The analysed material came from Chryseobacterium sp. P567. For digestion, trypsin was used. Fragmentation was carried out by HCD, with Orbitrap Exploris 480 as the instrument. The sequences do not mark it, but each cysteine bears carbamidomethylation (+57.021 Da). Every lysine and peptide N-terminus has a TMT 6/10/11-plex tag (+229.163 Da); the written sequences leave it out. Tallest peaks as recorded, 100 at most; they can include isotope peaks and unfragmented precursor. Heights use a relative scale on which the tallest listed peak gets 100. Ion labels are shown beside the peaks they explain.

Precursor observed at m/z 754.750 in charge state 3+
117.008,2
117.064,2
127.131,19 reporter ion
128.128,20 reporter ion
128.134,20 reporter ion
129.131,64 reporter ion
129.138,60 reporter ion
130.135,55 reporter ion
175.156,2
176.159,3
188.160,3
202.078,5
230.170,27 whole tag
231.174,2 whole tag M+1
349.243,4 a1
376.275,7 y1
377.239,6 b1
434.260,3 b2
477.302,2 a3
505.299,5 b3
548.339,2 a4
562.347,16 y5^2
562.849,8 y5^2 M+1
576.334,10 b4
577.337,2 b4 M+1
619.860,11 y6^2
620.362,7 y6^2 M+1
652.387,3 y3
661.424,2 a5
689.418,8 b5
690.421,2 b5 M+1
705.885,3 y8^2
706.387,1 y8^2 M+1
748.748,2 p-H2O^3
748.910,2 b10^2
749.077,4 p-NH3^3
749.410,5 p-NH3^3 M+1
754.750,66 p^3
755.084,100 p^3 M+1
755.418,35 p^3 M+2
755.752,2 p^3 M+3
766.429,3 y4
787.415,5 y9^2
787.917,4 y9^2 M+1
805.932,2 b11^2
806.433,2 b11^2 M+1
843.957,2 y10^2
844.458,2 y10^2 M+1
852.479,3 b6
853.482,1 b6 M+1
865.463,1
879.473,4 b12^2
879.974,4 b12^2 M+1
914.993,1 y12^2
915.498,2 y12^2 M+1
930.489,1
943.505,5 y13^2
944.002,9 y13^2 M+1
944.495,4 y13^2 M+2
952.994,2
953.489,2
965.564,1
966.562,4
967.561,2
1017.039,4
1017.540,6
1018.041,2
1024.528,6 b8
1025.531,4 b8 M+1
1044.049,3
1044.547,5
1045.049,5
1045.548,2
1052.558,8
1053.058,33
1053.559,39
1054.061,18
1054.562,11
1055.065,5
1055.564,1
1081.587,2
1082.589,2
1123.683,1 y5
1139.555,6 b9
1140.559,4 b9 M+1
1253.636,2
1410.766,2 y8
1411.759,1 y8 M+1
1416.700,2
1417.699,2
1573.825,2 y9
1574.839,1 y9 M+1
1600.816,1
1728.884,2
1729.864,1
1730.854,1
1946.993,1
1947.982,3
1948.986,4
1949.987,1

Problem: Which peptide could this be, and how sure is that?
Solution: FGAAIYGDDKNFEK
Confidence: 0.99
Other candidates: none

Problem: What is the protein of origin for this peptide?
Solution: Small ribosomal subunit protein uS4 (rpsD, A0A411DNE1, Chryseobacterium indologenes), residues 15 to 28; the same sequence is also encoded elsewhere (other genes: 1).

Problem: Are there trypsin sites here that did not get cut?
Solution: 1; cleavage was missed after K10.

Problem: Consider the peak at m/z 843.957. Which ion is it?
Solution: The signal at m/z 843.957 is annotated y10^2: the last 10 residues (IYGDDKNFEK), charge 2+.

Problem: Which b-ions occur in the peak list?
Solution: b1, b2, b3, b4, b5, b6, b8, b9, b10, b11 and b12.